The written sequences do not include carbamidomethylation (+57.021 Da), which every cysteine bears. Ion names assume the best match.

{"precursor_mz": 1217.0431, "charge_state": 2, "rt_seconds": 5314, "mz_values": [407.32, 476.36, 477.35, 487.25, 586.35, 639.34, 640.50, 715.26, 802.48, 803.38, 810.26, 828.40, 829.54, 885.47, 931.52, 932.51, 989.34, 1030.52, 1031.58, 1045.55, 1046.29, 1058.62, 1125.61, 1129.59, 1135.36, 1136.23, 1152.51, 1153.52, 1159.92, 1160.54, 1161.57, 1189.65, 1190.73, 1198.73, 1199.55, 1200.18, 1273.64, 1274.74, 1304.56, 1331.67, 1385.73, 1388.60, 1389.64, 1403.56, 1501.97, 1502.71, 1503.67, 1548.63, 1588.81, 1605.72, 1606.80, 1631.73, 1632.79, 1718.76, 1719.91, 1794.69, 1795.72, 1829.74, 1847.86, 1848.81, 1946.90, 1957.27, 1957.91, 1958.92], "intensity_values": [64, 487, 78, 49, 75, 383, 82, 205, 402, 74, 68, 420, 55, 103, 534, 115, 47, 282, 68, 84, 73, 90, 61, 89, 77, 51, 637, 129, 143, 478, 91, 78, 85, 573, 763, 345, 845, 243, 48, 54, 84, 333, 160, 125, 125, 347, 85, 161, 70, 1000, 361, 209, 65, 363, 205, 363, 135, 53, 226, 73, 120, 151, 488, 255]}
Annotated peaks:
476.36	y4
639.34	y5
802.48	y6
931.52	y7
1030.52	y8
1129.59	y9
1273.64	y11
1388.60	y12
1548.63	y13
1605.72	y14
1718.76	y15
1847.86	y16
1946.90	y17
1135.36	y20^2
487.25	b4
586.35	b5
715.26	b6
828.40	b7
885.47	b8
1045.55	b9
1160.54	b10
1304.56	b12
1403.56	b13
1502.71	b14
1631.73	b15
1794.69	b16
1957.91	b17
1588.81	y14-NH3
1829.74	y16-H2O
810.26	b7-H2O
1385.73	b13-H2O
1189.65	a11
1199.55	b11-H2O or y10-NH3
477.35	y4 iso1
640.50	y5 iso1
829.54	b7 iso1
932.51	y7 iso1
1031.58	y8 iso1
1161.57	b10 iso1
1274.74	y11 iso1
1389.64	y12 iso1
1503.67	b14 iso1
1606.80	y14 iso1
1632.79	b15 iso1
1719.91	y15 iso1
1795.72	b16 iso1
1848.81	y16 iso1
1958.92	b17 iso1
Plausible peptides:
1) YHGEVEIGCDGSVVEYYPGFR, 0.99
Theoretical neutral mass: 2432.0743 Da; Error: -1.1 ppm; Explained intensity: 81%; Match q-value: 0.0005; Taxon: Saccharomyces cerevisiae; Measured neutral mass: 2432.072 Da

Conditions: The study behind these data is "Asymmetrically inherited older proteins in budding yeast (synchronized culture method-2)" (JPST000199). The sample under study is from Saccharomyces cerevisiae. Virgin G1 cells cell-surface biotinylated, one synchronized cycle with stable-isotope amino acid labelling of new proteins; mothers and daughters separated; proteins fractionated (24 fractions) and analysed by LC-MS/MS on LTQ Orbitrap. Sample details: run type: fraction series; material: daughter cells; time: one synchronized cell cycle from virgin G1 cells; fraction: 4. The enzyme used for digestion was trypsin. Instrument: LTQ Orbitrap. Fragment tolerance: 0.5 m/z.